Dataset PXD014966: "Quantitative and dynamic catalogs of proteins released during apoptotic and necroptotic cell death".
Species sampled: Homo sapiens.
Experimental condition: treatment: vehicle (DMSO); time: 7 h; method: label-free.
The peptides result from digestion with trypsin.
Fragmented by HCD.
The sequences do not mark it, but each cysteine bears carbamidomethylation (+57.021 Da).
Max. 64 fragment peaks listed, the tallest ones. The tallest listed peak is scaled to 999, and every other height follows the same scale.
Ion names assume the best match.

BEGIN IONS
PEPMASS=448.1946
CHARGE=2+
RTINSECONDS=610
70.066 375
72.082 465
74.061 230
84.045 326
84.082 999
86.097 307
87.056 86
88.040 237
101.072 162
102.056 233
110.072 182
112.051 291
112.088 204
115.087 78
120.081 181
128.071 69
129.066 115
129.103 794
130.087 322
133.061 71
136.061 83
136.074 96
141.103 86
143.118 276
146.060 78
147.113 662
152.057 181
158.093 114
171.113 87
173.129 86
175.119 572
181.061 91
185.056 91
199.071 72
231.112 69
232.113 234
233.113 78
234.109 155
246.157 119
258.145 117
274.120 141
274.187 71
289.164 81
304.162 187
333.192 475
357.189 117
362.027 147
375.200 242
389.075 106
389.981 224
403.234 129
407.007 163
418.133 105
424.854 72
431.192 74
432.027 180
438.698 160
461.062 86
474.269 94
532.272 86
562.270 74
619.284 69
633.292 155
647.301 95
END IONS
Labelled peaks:
| m/z | ion |
|---|---|
| 175.119 | y1 +R |
| 304.162 | y2 +E |
| 403.234 | y3 +V |
| 532.272 | y4 +E |
| 647.301 | y5 +D |
| 158.093 | y1-NH3 |
| 72.082 | Imm-V |
| 74.061 | Imm-T |
| 84.045 | Imm-E-H2O |
| 88.040 | Imm-D |
| 102.056 | Imm-E |
| 112.088 | Imm-R-NH3 |
Peptide: M[Oxidation]TDEVER (good, 90%)
Modifications: oxidation on M1 | Chemical formula: C34H58N10O16S | Theoretical neutral mass: 894.3753 Da | Matched intensity: 23% | Bonds covered: 5 of 6 | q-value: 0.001 | Taxon: Homo sapiens | Measured neutral mass: 894.375 Da | Residues whose order the peaks leave open: M1-T2